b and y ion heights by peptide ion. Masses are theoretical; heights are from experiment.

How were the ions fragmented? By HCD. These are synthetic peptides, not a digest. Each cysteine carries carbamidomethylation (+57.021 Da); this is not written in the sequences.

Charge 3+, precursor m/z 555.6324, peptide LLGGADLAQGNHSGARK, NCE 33
147.11 2 y1
227.18 15 b2
284.20 2 b3
303.21 2 y2
328.19 1 y6++
374.25 1 y3
385.21 1 y7++
413.72 2 y8++
431.27 5 y4
477.75 3 y9++
513.27 13 y10++
518.30 9 y5
527.28 2 b6
569.81 17 y11++
627.32 13 y12++
655.36 6 y6
662.84 5 y13++
691.35 12 y14++
719.86 100 y15++
769.41 6 y7
776.40 18 y16++
826.43 23 y8
954.49 17 y9
1025.52 15 y10
1138.61 2 y11
1253.63 1 y12

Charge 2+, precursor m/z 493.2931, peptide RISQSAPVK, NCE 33
147.11 43 y1
343.23 29 y3
485.28 9 b4
572.32 17 b5
643.35 100 b6
839.47 41 b8

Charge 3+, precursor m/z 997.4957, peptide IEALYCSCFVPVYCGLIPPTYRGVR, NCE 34
175.12 53 y1
243.13 99 b2
314.17 100 b3
331.21 8 y3
473.27 43 y8++
776.41 10 y13++
874.47 94 y15++
924.00 22 y16++
945.53 37 y8
1077.55 23 y18++
1121.07 47 y19++
1201.08 65 y20++
1282.62 55 y21++
1330.64 11 b22++
1374.68 16 y23++

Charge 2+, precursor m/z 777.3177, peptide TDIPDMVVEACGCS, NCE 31
106.05 2 y1
217.08 73 b2
266.08 91 y2
323.10 37 y3
330.17 35 b3
427.22 6 b4
483.13 100 y4
554.17 46 y5
673.29 31 b6
683.21 36 y6
772.35 44 b7
782.28 47 y7
871.42 19 b8
881.35 6 y8
1000.47 15 b9
1071.50 9 b10
1224.47 19 y11

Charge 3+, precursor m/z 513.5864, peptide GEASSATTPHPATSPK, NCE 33
147.11 4 y1
187.07 100 b2
244.17 21 y2
258.11 23 b3
300.67 6 y6++
331.20 7 y3
345.14 5 b4
369.20 13 y7++
417.73 43 y8++
432.25 3 y4
468.25 13 y9++
503.21 2 b6
503.28 3 y5
518.77 18 y10++
554.29 27 y11++
597.81 35 y12++
600.34 61 y6
641.33 29 y13++
676.84 26 y14++
737.39 10 y7
834.45 87 y8
935.49 17 y9
1036.54 12 y10
1107.58 3 y11
1194.61 1 y12

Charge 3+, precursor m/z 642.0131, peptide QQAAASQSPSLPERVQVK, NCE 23
147.11 2 y1
246.18 1 y2
257.12 12 b2
315.21 1 y5++
328.16 4 b3
399.20 2 b4
428.26 5 y7++
470.24 1 b5
484.80 1 y8++
576.84 19 y10++
620.36 30 y11++
684.39 19 y12++
727.90 100 y13++
763.42 79 y14++
772.36 1 b8
798.94 38 y15++
834.46 55 y16++
839.93 1 b16++
855.50 7 y7
898.49 2 y17++
968.59 1 y8
1152.67 2 y10
1239.71 1 y11

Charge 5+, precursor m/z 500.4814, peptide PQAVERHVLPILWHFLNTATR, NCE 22
276.17 24 y2
344.20 36 b9+++
347.20 16 y3
376.55 18 b10+++
409.72 21 b7++
414.24 6 b11+++
448.25 6 y4
459.25 64 b8++
480.26 6 y8++
490.27 64 y12+++
515.79 100 b9++
562.29 5 y5
564.32 6 b10++
573.30 18 y9++
620.86 29 b11++
629.84 41 y10++
646.37 9 b16+++
684.38 26 b17+++
686.38 9 y11++
718.07 13 b18+++
734.91 53 y12++

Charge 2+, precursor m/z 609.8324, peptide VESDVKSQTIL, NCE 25
132.10 15 y1
229.12 86 b2
245.19 21 y2
316.15 7 b3
346.23 4 y3
431.18 12 b4
487.74 33 b9++
495.78 1 y9++
530.25 19 b5
544.29 15 b10++
560.30 2 y10++
561.32 2 y5
658.34 3 b6
689.42 19 y6
745.37 2 b7
788.49 11 y7
873.43 10 b8
903.51 10 y8
974.48 100 b9
990.55 98 y9
1087.56 18 b10
1119.59 10 y10

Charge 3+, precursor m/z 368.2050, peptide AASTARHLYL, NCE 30
132.10 45 y1
143.08 72 b2
295.17 100 y2
331.16 4 b4
348.18 24 b7++
386.73 3 y6++
404.72 6 b8++
437.25 19 y7++
480.77 30 y8++
486.26 3 b9++
516.29 16 y9++
558.30 24 b6
695.36 58 b7
701.41 14 y5
772.45 38 y6
808.44 5 b8
873.49 27 y7
960.53 8 y8

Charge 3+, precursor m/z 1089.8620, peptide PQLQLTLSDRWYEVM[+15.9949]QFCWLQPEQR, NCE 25
226.12 40 b2
339.20 24 b3
467.26 18 b4
529.27 100 y4
580.35 15 b5
657.33 27 y5
770.42 11 y6
815.91 8 b13++
865.45 20 b14++
956.49 15 y7
1076.53 10 b17++
1116.53 22 y8
1237.55 17 y18++
1263.59 18 y9
1306.13 14 b20++
1344.62 39 y20++
1370.16 20 b21++
1401.16 16 y21++
1465.19 13 y22++

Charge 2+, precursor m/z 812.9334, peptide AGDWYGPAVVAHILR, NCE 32
175.12 12 y1
244.09 11 b3
288.20 4 y2
430.17 8 b4
488.31 8 y9++
516.82 9 y10++
538.35 9 y4
593.24 10 b5
609.38 13 y5
708.45 28 y6
807.52 6 y7
917.42 6 b9
975.61 52 y9
1032.63 100 y10
1195.69 36 y11

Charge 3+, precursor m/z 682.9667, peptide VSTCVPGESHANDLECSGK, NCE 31
147.11 5 y1
187.11 6 b2
204.13 4 y2
291.17 5 y3
448.19 4 b4
451.20 6 y4
547.25 1 b5
565.75 3 y10++
580.24 4 y5
609.26 5 y11++
673.79 3 y12++
693.32 7 y6
702.30 6 y13++
750.82 100 y14++
800.36 14 y15++
880.37 4 y16++
922.38 6 b17++
922.39 6 y8
930.90 3 y17++
974.41 3 y18++
993.43 8 y9
1130.49 3 y10
1217.52 4 y11
1346.56 1 y12
1354.57 1 b13
1403.59 1 y13
1500.64 9 y14